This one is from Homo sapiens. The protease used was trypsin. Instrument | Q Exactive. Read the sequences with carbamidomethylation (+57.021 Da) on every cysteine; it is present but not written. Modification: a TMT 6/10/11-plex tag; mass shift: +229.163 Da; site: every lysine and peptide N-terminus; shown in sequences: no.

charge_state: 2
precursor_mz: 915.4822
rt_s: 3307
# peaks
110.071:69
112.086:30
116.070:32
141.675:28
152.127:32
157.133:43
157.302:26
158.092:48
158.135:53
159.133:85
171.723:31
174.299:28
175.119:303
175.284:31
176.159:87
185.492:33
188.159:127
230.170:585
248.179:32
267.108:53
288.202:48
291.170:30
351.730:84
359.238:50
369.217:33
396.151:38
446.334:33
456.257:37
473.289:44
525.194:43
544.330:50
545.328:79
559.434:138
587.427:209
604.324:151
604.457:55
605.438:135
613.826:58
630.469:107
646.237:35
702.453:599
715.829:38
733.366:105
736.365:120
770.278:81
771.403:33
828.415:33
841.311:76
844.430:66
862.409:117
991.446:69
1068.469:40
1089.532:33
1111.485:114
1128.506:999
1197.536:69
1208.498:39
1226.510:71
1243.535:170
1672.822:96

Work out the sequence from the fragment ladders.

The precursor's neutral mass is 1828.950 Da, given m/z 915.4822 and charge 2+.

y series, reading in from the C-terminus, initial value water plus a proton (19.018):
y1 175.119: +156.101 = R
y2 288.202: +113.083 = L/I
y3 359.238: +71.036 = A
y4 473.289: +114.051 = N
y5 604.324: +131.035 = M
y6 733.366: +129.042 = E
y7 862.409: +129.043 = E
y8 991.446: +129.037 = E
y9 1128.506: +137.060 = H
y10 1243.535: +115.029 = possibly D
Last y ion to whole peptide (MH+): 586.42 = K(+229.16) with the terminal +229.16

b series | from N-terminus | start H+ (1.007):
b1 587.427: +586.420 = K(+229.16) with the terminal +229.16
b2 702.453: +115.026 = possibly D

So far the sequence reads K<gap 115.026>HEEEMNALR, with masses in place of the unread parts. Read L as L or I.

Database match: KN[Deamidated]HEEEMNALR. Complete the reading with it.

N[Deamidated] accounts for the 115.026 gap (calc. 115.027).
Peptide mass: 1828.951 Da (calculated).

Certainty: 0.99
Peak annotations: 110.071 (imm(H)) | 112.086 (imm(R-NH3)) | 158.092 (y1-NH3) | 175.119 (y1) | 230.170 (whole tag) | 267.108 (internal HE) | 288.202 (y2) | 359.238 (y3) | 396.151 (internal HEE) | 456.257 (y4-NH3) | 473.289 (y4) | 525.194 (internal HEEE) | 559.434 (a1) | 587.427 (b1) | 604.324 (y5) | 613.826 (b6²⁺) | 702.453 (b2) | 733.366 (y6) | 736.365 (b8²⁺) | 828.415 (b10²⁺) | 862.409 (y7) | 991.446 (y8) | 1111.485 (y9-NH3) | 1128.506 (y9) | 1226.510 (y10-NH3) | 1243.535 (y10)